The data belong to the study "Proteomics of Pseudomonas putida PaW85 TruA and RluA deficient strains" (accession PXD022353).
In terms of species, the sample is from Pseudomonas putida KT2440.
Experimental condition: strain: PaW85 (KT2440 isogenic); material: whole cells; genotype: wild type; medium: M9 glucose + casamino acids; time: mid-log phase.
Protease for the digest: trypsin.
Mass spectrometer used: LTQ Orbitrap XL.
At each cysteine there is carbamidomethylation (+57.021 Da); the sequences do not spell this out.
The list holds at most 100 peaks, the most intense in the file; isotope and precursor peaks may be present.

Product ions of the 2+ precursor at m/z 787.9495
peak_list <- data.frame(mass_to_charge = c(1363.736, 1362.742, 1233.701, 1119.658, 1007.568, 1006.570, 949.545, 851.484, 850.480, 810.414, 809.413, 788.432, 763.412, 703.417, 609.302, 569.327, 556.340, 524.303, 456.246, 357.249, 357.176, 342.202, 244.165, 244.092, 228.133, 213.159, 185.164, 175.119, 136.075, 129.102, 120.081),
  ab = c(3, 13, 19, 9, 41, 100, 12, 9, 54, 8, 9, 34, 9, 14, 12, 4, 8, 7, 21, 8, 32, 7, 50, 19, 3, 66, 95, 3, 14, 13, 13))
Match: VLENLGVFFAQLPK
Est. probability: 0.99
Molecular formula: C76H119N17O19 | Explained intensity: 86% | Source protein: Serine/threonine protein kinase (PP_0347, Q88QY7) | Taxon: Pseudomonas putida | Precursor neutral mass: 1573.884 Da | Residues whose order the peaks leave open: V1-L2, A10-Q11, P13-K14
Assigned peaks:
- y2, 244.165
- y3, 357.249
- y5, 556.340
- y6, 703.417
- y7, 850.480
- y8, 949.545
- y9, 1006.570
- y10, 1119.658
- y11, 1233.701
- y12, 1362.742
- b2, 213.159
- b3, 342.202
- b4, 456.246
- b5, 569.327
- y1-H2O, 129.102
- a2, 185.164
- internal NL, 228.133
- internal EN, 244.092
- internal LEN, 357.176
- F immonium, 120.081
- y7 13C, 851.484
- y9 13C, 1007.568
- y12 13C, 1363.736